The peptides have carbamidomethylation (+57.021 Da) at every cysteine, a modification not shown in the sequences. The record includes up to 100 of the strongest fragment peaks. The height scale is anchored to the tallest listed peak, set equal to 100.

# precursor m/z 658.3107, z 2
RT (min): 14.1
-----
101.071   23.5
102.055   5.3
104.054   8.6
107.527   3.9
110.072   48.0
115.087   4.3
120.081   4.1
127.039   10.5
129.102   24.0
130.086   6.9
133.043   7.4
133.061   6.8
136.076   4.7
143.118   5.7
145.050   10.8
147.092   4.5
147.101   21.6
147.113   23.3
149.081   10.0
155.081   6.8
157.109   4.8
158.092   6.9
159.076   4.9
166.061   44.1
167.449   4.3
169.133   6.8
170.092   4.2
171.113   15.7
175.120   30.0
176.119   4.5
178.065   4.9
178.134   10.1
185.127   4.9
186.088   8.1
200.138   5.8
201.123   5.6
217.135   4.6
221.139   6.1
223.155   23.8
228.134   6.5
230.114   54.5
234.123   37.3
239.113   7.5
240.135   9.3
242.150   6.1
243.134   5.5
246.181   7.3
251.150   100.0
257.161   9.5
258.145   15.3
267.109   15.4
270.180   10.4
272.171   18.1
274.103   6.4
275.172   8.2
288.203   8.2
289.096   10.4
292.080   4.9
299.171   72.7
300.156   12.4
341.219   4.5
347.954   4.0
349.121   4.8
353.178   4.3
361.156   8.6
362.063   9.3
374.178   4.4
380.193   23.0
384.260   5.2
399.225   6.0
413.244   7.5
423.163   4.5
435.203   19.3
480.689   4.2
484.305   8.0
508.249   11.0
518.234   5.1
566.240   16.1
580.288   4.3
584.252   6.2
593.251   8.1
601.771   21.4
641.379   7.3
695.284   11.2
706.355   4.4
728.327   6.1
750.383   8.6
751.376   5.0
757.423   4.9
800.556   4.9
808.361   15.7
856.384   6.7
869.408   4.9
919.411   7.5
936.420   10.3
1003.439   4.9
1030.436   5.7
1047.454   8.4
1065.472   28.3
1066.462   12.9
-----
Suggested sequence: LHEQLEMCQK
How sure: 99%
Elemental formula: C54H90N16O18S2
Error: +0.6 ppm
Explained intensity: 41%
Cleavages seen: 9 of 9
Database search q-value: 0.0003
Protein match: Dynein gamma chain, flagellar outer arm (ODA2, Q39575)
Location: 1532-1541
Organism: Chlamydomonas reinhardtii
Peptide ends: one end was not made by the enzyme
Order taken from the database: none
Ion assignments: Imm-Q = 101.071, Imm-E = 102.055, Imm-M = 104.054, Imm-H = 110.072, y1-H2O = 129.102, y1-NH3 = 130.086, Imm-C(cam) = 133.043, y1 = 147.113, a2 = 223.155, b2 = 251.150, y2-H2O = 257.161, y2-NH3 = 258.145, y2 = 275.172, b3 = 380.193, y3 = 435.203, b4 = 508.249, y4 = 566.240, y9-NH3++ = 593.251, y9++ = 601.771, y5 = 695.284, b6 = 750.383, y6 = 808.361, y7-NH3 = 919.411, y7 = 936.420, y8-H2O = 1047.454, y8 = 1065.472

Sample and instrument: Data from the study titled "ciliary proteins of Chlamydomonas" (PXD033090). The sample was sourced from Chlamydomonas reinhardtii. Protein digestion was performed with trypsin. Fragmentation: HCD; instrument: Q Exactive HF.